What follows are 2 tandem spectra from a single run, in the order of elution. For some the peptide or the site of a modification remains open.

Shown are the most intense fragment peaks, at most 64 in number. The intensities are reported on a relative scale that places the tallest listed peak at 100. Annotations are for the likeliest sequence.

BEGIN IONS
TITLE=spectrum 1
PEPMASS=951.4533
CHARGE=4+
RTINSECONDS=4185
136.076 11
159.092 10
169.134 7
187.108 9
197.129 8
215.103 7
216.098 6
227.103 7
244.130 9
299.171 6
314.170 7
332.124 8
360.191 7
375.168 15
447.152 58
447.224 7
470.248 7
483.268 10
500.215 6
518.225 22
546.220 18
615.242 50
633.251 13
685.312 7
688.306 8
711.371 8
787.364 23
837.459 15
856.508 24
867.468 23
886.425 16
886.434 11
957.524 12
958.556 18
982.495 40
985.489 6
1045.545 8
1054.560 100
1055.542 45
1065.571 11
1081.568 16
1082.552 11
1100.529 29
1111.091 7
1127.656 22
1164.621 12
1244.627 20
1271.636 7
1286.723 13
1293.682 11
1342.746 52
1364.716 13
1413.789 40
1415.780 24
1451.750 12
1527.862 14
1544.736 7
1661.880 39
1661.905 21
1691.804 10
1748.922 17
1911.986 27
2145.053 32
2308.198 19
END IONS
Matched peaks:
mz,ion
136.076,immonium Y
159.092,immonium W
314.170,internal VVD
483.268,y4
688.306,b6
711.371,y6
787.364,b7
867.468,y8
886.434,b8
982.495,y9
985.489,b9
1081.568,y10
1100.529,b10
1244.627,y11
1544.736,y13
1691.804,y14
2145.053,y18
Top hit: TPEVTC[Carbamidomethyl]VVVDVSQEDPEVQFNWYVDGVEVHNAK[Methyl] (less likely)

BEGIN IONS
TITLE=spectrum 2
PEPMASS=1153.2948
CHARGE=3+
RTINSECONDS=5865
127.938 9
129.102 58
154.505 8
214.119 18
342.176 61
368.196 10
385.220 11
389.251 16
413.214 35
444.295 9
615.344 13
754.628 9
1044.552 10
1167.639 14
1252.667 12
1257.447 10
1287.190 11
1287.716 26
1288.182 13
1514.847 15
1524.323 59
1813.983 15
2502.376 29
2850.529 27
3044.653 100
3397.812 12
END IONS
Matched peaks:
mz,ion
129.102,a1
214.119,b2
342.176,b4
385.220,a5
389.251,y3
413.214,b5
1044.552,y10
1287.190,y24(2+)
1813.983,y17
2502.376,y23
Top hit: [Carbamidomethyl]-VGAGAPVYLAAVLEYLTAEILELAGNAARDNKK (less likely)

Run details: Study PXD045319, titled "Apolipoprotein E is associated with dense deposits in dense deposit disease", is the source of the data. Sampled organism(s): Homo sapiens. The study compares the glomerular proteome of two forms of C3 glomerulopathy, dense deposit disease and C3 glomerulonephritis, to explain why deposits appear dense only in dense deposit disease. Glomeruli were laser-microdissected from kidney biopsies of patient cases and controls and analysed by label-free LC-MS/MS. The sample: material: laser-microdissected glomeruli (FFPE kidney biopsy). The digesting enzyme was trypsin.